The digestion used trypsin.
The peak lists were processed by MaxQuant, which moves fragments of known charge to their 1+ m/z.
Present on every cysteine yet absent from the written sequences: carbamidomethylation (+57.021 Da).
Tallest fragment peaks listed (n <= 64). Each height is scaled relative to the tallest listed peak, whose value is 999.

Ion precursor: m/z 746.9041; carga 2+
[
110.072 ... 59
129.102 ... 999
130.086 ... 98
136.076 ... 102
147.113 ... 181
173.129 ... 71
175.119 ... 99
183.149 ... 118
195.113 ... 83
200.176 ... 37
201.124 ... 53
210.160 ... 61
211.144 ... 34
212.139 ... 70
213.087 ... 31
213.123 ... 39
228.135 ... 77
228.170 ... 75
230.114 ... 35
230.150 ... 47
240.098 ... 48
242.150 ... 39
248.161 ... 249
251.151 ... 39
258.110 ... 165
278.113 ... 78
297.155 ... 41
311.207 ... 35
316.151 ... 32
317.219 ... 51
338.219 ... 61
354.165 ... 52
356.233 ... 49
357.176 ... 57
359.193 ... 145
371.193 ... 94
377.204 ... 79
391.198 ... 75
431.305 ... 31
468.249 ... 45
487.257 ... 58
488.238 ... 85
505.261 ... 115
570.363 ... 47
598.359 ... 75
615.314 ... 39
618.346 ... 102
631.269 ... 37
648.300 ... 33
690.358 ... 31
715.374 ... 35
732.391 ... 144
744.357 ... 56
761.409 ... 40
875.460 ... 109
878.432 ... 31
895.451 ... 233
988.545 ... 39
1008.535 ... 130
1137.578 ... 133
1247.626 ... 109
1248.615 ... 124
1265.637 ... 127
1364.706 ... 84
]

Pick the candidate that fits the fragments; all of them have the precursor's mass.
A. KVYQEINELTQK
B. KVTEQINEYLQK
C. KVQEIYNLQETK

Chosen: C (KVQEIYNLQETK).

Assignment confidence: secure
Fragment annotation: 129.102 (y1-H2O), 130.086 (y1-NH3), 136.076 (immonium Y), 147.113 (y1), 200.176 (a2), 210.160 (b2-H2O), 211.144 (b2-NH3), 228.135 (VQ internal), 228.170 (b2), 230.114 (QE-CO internal), 230.150 (y2-H2O), 240.098 (QE-H2O internal), 242.150 (LQ internal), 248.161 (y2), 258.110 (QE internal), 278.113 (YN internal), 338.219 (b3-H2O), 356.233 (b3), 357.176 (VQE internal), 359.193 (y3-H2O), 371.193 (QEI internal), 377.204 (y3), 391.198 (IYN internal), 468.249 (b4-NH3), 488.238 (y4-NH3), 505.261 (y4), 570.363 (a5), 598.359 (b5), 618.346 (y5), 732.391 (y6), 875.460 (b7), 878.432 (y7-NH3), 895.451 (y7), 988.545 (b8), 1008.535 (y8), 1137.578 (y9), 1247.626 (y10-H2O), 1248.615 (y10-NH3), 1265.637 (y10), 1364.706 (y11)